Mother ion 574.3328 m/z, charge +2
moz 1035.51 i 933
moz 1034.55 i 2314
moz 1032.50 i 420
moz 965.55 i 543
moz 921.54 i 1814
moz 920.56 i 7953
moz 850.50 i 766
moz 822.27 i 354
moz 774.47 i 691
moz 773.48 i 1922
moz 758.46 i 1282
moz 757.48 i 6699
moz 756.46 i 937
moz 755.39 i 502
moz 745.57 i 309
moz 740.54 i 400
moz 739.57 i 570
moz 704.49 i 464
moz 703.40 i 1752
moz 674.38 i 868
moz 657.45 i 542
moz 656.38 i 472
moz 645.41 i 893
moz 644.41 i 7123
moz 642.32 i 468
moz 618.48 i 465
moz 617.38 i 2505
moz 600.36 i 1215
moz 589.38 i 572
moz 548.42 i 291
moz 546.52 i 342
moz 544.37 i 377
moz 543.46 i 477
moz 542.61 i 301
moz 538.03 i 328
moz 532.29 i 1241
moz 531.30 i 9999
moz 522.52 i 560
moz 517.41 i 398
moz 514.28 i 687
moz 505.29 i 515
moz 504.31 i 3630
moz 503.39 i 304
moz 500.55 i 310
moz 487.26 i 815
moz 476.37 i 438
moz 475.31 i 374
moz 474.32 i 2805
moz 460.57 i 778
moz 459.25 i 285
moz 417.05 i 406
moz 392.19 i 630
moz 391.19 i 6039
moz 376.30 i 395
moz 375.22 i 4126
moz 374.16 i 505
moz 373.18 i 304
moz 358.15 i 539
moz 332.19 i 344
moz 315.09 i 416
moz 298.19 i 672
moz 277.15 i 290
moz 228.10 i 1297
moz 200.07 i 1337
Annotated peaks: {"y(5)": 531.30, "y(8)": 920.56, "y(6)": 644.41, "y(7)": 757.48, "b(3)": 391.19, "y(3)": 375.22, "b(4)": 504.31, "y(4)": 474.32, "b(5)": 617.38, "b(7)": 773.48, "y(8)+i": 921.54, "a(2)": 200.07, "b(2)": 228.10, "y(7)+i": 758.46, "y(5)+i": 532.29, "b(5)-17": 600.36, "b(7)-17": 756.46, "y(6)+i": 645.41, "b(6)": 674.38, "b(4)-17": 487.26, "b(7)+i": 774.47, "y(5)-17": 514.28, "b(3)+i": 392.19, "a(5)": 589.38, "b(6)-17": 657.45, "y(3)-17": 358.15, "b(4)+i": 505.29, "b(3)-17": 374.16, "b(7)-18": 755.39, "b(6)-18": 656.38, "b(5)+i": 618.48, "a(4)": 476.37, "y(9)(2+)": 517.41, "y(3)+i": 376.30, "y(4)+i": 475.31, "b(3)-18": 373.18}
ID: NLYLIGVNNK (0.90)
PTMs: none | Theoretical neutral mass: 1146.6397 Da | Mass error: +9.9 ppm | Intensity explained: 82% | Bond coverage: 7 of 9 | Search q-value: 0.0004 | Stretches of unproven order: N8-K10

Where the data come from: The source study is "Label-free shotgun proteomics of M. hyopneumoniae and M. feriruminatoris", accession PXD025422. Organisms in this study: Mesomycoplasma hyopneumoniae 232 and Mycoplasma feriruminatoris. Conditions of this sample: strain: 232; material: cells; medium: Hayflick medium without glucose with 0.5% sodium pyruvate; time: 48 h growth. Proteins were proteolysed with trypsin. Which instrument and fragmentation? LTQ Orbitrap Velos and CID. Fragment masses are of low resolution, good to about 0.5 m/z.